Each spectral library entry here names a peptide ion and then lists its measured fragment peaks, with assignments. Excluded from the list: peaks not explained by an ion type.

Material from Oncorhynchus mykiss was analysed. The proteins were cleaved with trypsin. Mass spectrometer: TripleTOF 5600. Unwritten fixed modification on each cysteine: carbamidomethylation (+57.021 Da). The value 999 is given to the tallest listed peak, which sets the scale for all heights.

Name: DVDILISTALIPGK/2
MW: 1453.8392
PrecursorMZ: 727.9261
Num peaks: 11
215.104 163 b2
301.189 999 y3
330.130 700 b3
415.217 142 a4
443.214 268 b4
556.294 162 b5
669.372 80 b6
786.458 121 y8
899.554 264 y9
1012.635 201 y10
1041.587 60 b10
P(correct): 99%